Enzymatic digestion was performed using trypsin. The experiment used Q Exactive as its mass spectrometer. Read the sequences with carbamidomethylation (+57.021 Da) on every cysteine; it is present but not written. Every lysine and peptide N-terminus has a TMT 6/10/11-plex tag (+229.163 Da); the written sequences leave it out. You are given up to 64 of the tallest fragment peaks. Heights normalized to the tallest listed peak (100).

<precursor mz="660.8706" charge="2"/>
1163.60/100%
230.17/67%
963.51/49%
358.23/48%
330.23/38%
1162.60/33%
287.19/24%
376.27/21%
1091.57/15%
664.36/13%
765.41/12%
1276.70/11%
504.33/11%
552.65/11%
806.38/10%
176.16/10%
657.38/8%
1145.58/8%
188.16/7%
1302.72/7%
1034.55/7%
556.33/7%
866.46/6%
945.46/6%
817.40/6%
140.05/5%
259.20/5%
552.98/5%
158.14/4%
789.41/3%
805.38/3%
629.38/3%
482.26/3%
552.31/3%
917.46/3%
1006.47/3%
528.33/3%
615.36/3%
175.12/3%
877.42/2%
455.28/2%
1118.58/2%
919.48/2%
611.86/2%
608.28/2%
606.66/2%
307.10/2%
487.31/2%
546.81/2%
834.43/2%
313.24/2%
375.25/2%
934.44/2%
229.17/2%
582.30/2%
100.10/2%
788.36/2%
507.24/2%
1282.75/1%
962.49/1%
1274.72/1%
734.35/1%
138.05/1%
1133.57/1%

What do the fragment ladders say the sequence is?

The precursor has m/z 660.8706 and charge 2+, which gives a neutral mass of 1319.727 Da.

y ladder, read from the C-terminal end, beginning with water plus a proton (19.018):
y1 376.27: +357.25 = K(+229.16)
y2 504.33: +128.06 = Q
y3 664.36: +160.03 = C(+57.02)
y4 765.41: +101.05 = T
y5 866.46: +101.05 = T
y6 963.51: +97.05 = P
y7 1034.55: +71.04 = A
Step from the final y ion to the whole peptide (MH+): 286.18 = G with the terminal +229.16

Take a proton (1.007) as the start and read the b series from the N-terminus:
b1 287.19: +286.18 = G with the terminal +229.16
b2 358.23: +71.04 = A
b3 455.28: +97.05 = P
b4 556.33: +101.05 = T
b5 657.38: +101.05 = T
b6 817.40: +160.02 = C(+57.02)
b7 945.46: +128.06 = Q
Between the last b ion and the whole peptide (MH+ - H2O): 357.26 = K(+229.16)

Result: GAPTTCQK, 1319.727 Da (calculated).

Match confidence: 0.99
Assigned peaks: y1 = 376.27, y2 = 504.33, y3 = 664.36, y4 = 765.41, y5 = 866.46, y6 = 963.51, y6++ = 482.26, y7 = 1034.55, b1 = 287.19, b2 = 358.23, b3 = 455.28, b4 = 556.33, b5 = 657.38, b6 = 817.40, b7 = 945.46, y2-NH3 = 487.31, a1 = 259.20, a2 = 330.23, a4 = 528.33, a5 = 629.38, a6 = 789.41, a7 = 917.46, tag ion = 230.17